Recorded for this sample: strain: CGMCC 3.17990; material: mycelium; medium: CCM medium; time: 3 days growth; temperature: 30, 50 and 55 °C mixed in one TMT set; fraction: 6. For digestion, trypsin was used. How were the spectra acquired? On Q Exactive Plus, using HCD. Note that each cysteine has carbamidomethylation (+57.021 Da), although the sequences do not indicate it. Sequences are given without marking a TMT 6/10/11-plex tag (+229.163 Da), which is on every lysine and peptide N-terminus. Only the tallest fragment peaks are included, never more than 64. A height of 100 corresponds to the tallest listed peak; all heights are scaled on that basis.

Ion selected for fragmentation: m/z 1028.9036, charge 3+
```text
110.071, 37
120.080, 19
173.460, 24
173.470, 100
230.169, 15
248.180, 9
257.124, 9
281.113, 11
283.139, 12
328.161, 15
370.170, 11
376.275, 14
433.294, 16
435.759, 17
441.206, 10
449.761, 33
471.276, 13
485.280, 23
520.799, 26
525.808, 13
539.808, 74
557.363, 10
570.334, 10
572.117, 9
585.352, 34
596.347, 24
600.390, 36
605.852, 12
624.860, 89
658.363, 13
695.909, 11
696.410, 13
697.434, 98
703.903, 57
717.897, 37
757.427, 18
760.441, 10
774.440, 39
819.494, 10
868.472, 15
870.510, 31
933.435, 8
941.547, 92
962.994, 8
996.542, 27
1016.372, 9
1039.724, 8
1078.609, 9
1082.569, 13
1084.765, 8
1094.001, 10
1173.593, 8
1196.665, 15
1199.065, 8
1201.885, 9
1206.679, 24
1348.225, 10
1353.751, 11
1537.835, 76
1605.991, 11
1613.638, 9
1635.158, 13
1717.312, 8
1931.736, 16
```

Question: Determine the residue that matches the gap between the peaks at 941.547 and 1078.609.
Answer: The residue mass of histidine (H) is 137.059, which matches the gap of 137.062.

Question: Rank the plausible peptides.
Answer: DLAEVLAHIGWIPSFPLPSDPALIQR
P(correct): 99%
Could also be: nothing close

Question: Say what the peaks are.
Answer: {"y6": 697.43, "b7": 941.55, "b10++": 624.86, "y14": 1537.84, "b8++": 539.81, "b12++": 774.44, "imm. H": 110.07, "b11++": 717.90, "b6": 870.51, "y9": 996.54, "y11": 1206.68, "b9++": 596.35, "imm. F": 120.08, "b5": 757.43, "whole tag": 230.17, "b4": 658.36, "y12": 1353.75, "b8": 1078.61}
Probable second peptide in the scan: GGGALPGEVDLEQDWSYNFAAMLGK (3+), giving y1 376.28, y2 433.29, b5 585.35, y6 819.49, b8 868.47, b10 1082.57